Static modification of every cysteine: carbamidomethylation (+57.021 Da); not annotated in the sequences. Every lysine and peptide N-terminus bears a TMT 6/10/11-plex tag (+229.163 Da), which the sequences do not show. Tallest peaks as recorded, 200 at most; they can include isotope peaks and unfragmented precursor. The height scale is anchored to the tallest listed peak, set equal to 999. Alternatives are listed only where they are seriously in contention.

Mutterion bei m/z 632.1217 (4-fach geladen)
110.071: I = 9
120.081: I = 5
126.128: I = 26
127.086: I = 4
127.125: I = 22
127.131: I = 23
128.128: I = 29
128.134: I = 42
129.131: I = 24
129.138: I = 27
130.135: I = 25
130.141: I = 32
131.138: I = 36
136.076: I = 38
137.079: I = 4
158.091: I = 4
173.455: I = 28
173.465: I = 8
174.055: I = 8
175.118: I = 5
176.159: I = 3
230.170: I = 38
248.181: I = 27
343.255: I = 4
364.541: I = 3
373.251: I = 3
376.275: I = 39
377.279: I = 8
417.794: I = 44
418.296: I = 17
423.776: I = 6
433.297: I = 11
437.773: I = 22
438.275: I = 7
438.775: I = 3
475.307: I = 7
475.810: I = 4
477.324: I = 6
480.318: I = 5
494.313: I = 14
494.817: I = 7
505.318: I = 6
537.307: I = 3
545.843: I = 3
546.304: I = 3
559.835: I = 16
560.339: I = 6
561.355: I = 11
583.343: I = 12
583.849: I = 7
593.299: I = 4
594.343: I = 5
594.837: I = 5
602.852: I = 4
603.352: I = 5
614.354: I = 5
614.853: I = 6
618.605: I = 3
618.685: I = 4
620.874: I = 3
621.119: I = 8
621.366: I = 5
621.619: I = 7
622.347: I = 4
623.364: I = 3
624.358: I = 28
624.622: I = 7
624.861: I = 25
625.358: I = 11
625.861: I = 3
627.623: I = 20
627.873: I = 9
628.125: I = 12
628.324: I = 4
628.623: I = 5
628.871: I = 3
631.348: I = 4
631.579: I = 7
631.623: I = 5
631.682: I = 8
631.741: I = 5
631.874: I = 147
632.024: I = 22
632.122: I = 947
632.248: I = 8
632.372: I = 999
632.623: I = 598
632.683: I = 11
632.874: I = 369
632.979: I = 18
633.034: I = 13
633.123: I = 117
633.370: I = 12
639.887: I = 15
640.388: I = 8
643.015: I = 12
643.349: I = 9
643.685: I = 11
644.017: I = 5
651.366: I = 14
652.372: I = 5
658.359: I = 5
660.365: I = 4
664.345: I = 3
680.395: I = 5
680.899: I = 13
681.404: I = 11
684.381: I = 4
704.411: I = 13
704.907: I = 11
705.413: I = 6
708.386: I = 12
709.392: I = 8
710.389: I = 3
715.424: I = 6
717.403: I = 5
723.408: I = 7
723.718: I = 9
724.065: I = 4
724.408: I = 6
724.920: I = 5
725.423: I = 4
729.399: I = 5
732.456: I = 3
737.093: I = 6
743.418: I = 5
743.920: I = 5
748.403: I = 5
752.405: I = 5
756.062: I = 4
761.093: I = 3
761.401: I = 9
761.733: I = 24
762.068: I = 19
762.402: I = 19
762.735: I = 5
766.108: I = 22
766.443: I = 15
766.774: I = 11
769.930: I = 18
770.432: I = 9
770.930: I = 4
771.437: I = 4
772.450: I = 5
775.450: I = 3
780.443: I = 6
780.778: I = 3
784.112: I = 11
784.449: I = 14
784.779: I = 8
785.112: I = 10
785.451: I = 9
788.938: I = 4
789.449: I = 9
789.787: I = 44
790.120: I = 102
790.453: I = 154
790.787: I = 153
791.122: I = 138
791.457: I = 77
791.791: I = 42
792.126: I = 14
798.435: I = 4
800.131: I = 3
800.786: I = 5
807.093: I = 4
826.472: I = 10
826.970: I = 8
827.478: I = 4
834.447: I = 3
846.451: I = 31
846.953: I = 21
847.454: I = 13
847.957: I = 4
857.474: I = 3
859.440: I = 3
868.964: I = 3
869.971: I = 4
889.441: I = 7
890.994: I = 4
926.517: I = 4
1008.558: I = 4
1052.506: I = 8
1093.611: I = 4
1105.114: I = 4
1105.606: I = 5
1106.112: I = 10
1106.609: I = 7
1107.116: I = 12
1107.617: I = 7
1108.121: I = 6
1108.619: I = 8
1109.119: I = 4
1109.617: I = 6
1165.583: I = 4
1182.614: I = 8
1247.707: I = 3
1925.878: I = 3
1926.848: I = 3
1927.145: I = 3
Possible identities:
1. SKAELMEISEDKTK | firm
Modified residues: only the fixed ones | Molecular formula: C99[13C]16H197N21[15N]4O34S | Precursor mass error: -0.7 ppm | Matched intensity: 66% | Source protein: Lupus La protein (SSB, P05455) | Residues: 75-88 | Taxon: Homo sapiens | Neutral mass: 2524.458 Da | Stretches of unproven order: S9-E10
Peak annotations:
126.128,reporter ion
127.125,reporter ion
127.131,reporter ion
128.128,reporter ion
128.134,reporter ion
129.131,reporter ion
129.138,reporter ion
130.135,reporter ion
130.141,reporter ion
131.138,reporter ion
230.170,whole tag
373.251,b3(2+)
376.275,y1
377.279,y1 M+1
417.794,y3(2+)
418.296,y3(2+) M+1
437.773,b4(2+)
438.275,b4(2+) M+1
438.775,b4(2+) M+2
475.307,y4(2+)
475.810,y4(2+) M+1
477.324,y2
494.313,b5(2+)
494.817,b5(2+) M+1
559.835,b6(2+)
560.339,b6(2+) M+1
583.343,y6(2+)
583.849,y6(2+) M+1
624.358,b7(2+)
624.861,b7(2+) M+1
625.358,b7(2+) M+2
625.861,b7(2+) M+3
627.623,parent-H2O(4+)
627.873,parent-NH3(4+)
628.125,parent-NH3(4+) M+1
632.122,parent(4+)
632.372,parent(4+) M+1
632.623,parent(4+) M+2
632.874,parent(4+) M+3
639.887,y7(2+)
640.388,y7(2+) M+1
680.899,b8(2+)
681.404,b8(2+) M+1
704.411,y8(2+)
704.907,y8(2+) M+1
705.413,y8(2+) M+2
717.403,b13(3+)
737.093,y13(3+)
769.930,y9(2+)
770.432,y9(2+) M+1
770.930,y9(2+) M+2
771.437,y9(2+) M+3
788.938,b10(2+)
826.472,y10(2+)
826.970,y10(2+) M+1
827.478,y10(2+) M+2
846.451,b11(2+)
846.953,b11(2+) M+1
847.454,b11(2+) M+2
847.957,b11(2+) M+3
890.994,y11(2+)
926.517,y12(2+)
1247.707,b7

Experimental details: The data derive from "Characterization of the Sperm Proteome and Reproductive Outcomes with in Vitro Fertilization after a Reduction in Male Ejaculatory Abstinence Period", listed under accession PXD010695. This one is from Homo sapiens. Recorded for this sample: material: sperm from semen; clinical group: normal. Proteins were cut into peptides with trypsin. Instrument used: Orbitrap Fusion. Fragmentation used: HCD.